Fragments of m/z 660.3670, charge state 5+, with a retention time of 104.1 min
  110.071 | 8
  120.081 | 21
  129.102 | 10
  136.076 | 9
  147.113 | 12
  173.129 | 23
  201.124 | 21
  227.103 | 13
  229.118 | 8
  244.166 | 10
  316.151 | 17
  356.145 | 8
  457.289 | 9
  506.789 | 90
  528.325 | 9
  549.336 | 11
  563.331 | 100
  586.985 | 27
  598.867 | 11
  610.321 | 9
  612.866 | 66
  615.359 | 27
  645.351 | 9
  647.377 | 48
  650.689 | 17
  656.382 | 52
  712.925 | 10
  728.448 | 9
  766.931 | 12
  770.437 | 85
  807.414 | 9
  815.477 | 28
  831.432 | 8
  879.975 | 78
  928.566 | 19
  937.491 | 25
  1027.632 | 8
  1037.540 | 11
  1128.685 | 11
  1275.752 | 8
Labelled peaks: 147.113 [y1], 244.166 [y2], 457.289 [y4], 528.325 [y5], 615.359 [y6], 728.448 [y7], 815.477 [y8], 928.566 [y9], 1027.632 [y10], 1128.685 [y11], 1275.752 [y12], 766.931 [y14++], 879.975 [y16++], 586.985 [y16+++], 937.491 [y17++], 1037.540 [y19++], 506.789 [b9++], 563.331 [b10++], 612.866 [b11++], 656.382 [b12++], 712.925 [b13++], 770.437 [b14++], 129.102 [y1-H2O], 647.377 [b12-H2O++], 173.129 [internal-SL-CO], 201.124 [internal-SL], 227.103 [internal-PE], 229.118 [internal-LD], 316.151 [internal-SLD], 356.145 [internal-PEE], 120.081 [imm(F)]
Leading candidate: RARVVFGPELVSLDPEEQFTVLSLSAGRPK
Confidence: 0.99
Runners-up: none found
PTMs: none; Molecular formula: C148H241N41O44; Calculated mass: 3296.7881 Da; Precursor mass error: +3.2 ppm; Bonds covered: 18 of 29; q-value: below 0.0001; From protein: Major vault protein (Mvp, Q9EQK5); Protein positions: 477-506; Organism: Mus musculus; Measured neutral mass: 3296.799 Da

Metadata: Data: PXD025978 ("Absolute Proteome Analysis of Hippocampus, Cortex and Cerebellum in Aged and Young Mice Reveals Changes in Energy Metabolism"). Taxonomy: Mus musculus. Sample details: strain: C57BL/10J; extract: SDS lysate, MED FASP LysC and trypsin digest. The protease here was trypsin. Fragmentation: HCD; instrument: Q Exactive HF.